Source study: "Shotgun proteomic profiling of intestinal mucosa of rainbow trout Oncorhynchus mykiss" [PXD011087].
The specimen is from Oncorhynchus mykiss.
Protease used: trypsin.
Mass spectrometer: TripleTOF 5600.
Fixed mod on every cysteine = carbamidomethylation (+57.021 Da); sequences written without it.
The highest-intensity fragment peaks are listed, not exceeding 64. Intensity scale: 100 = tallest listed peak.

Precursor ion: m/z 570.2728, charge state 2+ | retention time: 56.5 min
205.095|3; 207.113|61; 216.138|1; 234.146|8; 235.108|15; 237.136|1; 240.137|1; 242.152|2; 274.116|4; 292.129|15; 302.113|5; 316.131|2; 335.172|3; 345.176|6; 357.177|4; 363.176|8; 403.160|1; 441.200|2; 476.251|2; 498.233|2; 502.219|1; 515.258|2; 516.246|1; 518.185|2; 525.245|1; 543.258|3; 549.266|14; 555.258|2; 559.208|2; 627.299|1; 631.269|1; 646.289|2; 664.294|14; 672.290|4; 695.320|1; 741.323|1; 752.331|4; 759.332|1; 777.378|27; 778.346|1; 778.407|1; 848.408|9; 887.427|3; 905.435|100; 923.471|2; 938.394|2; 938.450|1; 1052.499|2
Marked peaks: y2 = 234.146, y4 = 549.266, y5 = 664.294, y6 = 777.378, y7 = 848.408, y8 = 905.435, y9 = 1052.499, b2 = 235.108, b3 = 292.129, b5 = 476.251, y3-H2O = 345.176, y5-H2O = 646.289, y8-H2O = 887.427, b3-H2O = 274.116, a2 = 207.113, int(GAL) = 242.152, int(DW) = 302.113, int(WE) = 316.131, int(GALD) = 357.177, int(WES) = 403.160, int(DWES) = 518.185
Matches: {"SFGALDWESK": 0.99}
Molecular formula: C52H74N12O17
Calculated mass: 1138.5295 Da
Bond coverage: 7 of 9
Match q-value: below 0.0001
Neutral mass: 1138.531 Da
Residues the ladder does not order: W7-E8, S9-K10